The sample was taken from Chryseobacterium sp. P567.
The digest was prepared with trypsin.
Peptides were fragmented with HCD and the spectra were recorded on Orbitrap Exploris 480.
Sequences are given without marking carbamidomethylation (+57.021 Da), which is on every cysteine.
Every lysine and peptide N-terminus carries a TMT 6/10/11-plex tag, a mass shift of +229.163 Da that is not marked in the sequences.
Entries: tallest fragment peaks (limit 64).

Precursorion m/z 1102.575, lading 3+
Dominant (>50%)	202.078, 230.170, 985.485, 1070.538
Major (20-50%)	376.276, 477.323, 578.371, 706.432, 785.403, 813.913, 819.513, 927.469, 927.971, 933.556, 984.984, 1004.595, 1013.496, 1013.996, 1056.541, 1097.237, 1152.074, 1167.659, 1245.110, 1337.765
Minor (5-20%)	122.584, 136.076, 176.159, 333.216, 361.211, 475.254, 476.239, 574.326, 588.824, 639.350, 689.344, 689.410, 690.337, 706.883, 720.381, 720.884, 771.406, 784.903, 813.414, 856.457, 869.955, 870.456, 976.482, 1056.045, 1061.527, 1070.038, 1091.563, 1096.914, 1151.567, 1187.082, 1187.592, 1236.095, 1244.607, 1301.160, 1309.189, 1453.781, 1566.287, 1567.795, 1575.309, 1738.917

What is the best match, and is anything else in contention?
MNVDKETYEGLN[+0.9840]DGLYANLQTTK (95%)

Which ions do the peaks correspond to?
376.28 = y1+; 477.32 = y2+; 578.37 = y3+; 706.43 = y4+; 819.51 = y5+; 933.56 = y6+; 1004.60 = y7+; 1167.66 = y8+; 1337.77 = y10+; 1309.19 = y19++; 361.21 = b1+; 475.25 = b2+; 574.33 = b3+; 689.34 = b4+; 720.38 = b8++; 784.90 = b9++; 813.41 = b10++; 1738.92 = b11+; 869.96 = b11++; 927.47 = b12++; 984.98 = b13++; 1013.50 = b14++; 1070.04 = b15++; 1151.57 = b16++; 1187.08 = b17++; 689.41 = y4-NH3+; 1061.53 = b15-NH3++; 333.22 = a1+; 136.08 = Y immonium; 230.17 = whole tag; 720.88 = b8++ isotope; 785.40 = b9++ isotope; 813.91 = b10++ isotope; 870.46 = b11++ isotope; 927.97 = b12++ isotope; 985.49 = b13++ isotope; 1014.00 = b14++ isotope; 1152.07 = b16++ isotope

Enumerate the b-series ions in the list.
b1, b2, b3, b4, b8, b9, b10, b11, b12, b13, b14, b15, b16 and b17.